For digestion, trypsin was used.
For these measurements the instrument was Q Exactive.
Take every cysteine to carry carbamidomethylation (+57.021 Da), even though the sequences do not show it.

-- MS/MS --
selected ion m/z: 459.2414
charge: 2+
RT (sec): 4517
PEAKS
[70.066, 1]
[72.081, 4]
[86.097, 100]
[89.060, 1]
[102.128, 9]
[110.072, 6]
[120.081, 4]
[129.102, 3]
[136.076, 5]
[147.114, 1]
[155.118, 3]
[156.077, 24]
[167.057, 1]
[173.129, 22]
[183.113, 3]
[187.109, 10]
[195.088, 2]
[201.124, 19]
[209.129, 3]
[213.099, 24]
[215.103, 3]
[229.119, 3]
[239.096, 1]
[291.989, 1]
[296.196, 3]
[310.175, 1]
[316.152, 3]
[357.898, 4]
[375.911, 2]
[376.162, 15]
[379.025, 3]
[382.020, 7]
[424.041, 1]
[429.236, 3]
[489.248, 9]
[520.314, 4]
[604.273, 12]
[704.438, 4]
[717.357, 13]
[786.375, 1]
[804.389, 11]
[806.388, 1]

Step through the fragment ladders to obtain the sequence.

Precursor m/z = 459.2414, charge = 2+, neutral mass = 916.468 Da.

Take water plus a proton (19.018) as the start and read the y series from the C-terminus:
y1 156.077: +137.059 = H
y2 213.099: +57.022 = G
y3 376.162: +163.063 = Y
y4 489.248: +113.086 = L/I
y5 604.273: +115.025 = D
y6 717.357: +113.084 = L/I
y7 804.389: +87.032 = S
Gap from the last y ion to MH+: 113.09 = L/I

b series, read from the N-terminus, beginning at a proton (1.007):
b2 201.124: +200.117 = a gap consistent with L/I + S, or T + V
b4 429.236: +228.112 = a gap consistent with D + L/I, or E + V, or M + P

This spectrum was matched to LSLDLYGH, which has a computed mass of 916.465 Da. Telling L from I takes more than these masses.

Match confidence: 99%
Fragment ions:
mz,ion
156.077,y1+
213.099,y2+
376.162,y3+
489.248,y4+
604.273,y5+
717.357,y6+
804.389,y7+
201.124,b2+
429.236,b4+
195.088,y2-H2O+
786.375,y7-H2O+
183.113,b2-H2O+
296.196,b3-H2O+
173.129,a2+
229.119,int(LD)
316.152,int(SLD)
86.097,L/I immonium
110.072,H immonium
136.076,Y immonium